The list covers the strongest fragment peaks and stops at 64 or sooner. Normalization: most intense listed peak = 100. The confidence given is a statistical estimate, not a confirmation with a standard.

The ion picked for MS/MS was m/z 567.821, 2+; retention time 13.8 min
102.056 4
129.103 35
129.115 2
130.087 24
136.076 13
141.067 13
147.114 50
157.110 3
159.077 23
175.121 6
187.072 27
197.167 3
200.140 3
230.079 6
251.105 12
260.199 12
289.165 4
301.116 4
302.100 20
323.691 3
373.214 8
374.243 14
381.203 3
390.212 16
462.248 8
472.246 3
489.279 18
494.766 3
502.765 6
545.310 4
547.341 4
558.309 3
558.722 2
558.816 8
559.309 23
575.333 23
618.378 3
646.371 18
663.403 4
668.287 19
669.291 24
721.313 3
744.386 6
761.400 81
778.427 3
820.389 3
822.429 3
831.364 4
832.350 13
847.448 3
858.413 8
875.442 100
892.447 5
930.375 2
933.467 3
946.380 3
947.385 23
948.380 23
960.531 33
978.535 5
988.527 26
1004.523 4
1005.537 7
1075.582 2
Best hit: RYAALADNIK
Confidence: near certain
Theoretical neutral mass: 1133.6193 Da | Intensity explained: 68% | Cleavages seen: 7 of 9 | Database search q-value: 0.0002 | Order not shown by the fragments: Y2-A4
Identified fragments:
102.056 4 n/a
129.103 35 y1-H2O
129.115 2 a1
130.087 24 y1-NH3
136.076 13 immonium Y
141.067 13 n/a
147.114 50 y1
157.110 3 n/a
159.077 23 int. AD-CO
175.121 6 n/a
187.072 27 int. AD
197.167 3 n/a
200.140 3 n/a
230.079 6 int. DN
251.105 12 n/a
260.199 12 y2
289.165 4 n/a
301.116 4 int. ADN
302.100 20 n/a
323.691 3 b6 2+
373.214 8 n/a
374.243 14 y3
381.203 3 b7 2+
390.212 16 n/a
462.248 8 b4
472.246 3 y4-NH3
489.279 18 n/a
494.766 3 b9 2+
502.765 6 n/a
545.310 4 n/a
547.341 4 a5
558.309 3 b5-NH3
558.722 2 n/a
558.816 8 precursor-H2O 2+
559.309 23 precursor-NH3 2+
575.333 23 b5
618.378 3 a6
646.371 18 b6
663.403 4 n/a
668.287 19 n/a
669.291 24 n/a
721.313 3 n/a
744.386 6 n/a
761.400 81 b7
778.427 3 n/a
820.389 3 n/a
822.429 3 n/a
831.364 4 n/a
832.350 13 n/a
847.448 3 a8
858.413 8 b8-NH3
875.442 100 b8
892.447 5 n/a
930.375 2 n/a
933.467 3 n/a
946.380 3 n/a
947.385 23 n/a
948.380 23 n/a
960.531 33 a9
978.535 5 y9
988.527 26 b9
1004.523 4 n/a
1005.537 7 n/a
1075.582 2 n/a

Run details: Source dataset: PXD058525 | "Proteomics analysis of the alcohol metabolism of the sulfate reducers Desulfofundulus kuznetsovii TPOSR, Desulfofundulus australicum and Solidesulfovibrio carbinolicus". Recorded for this sample: material: cells; genotype: wild type; treatment: electron donor: ethanol; dose: 20 mM; medium: sulfate basal medium with cobalt and vitamin B12; time: mid-exponential phase. The enzyme used for digestion was trypsin. Setup: Orbitrap Exploris 480, HCD.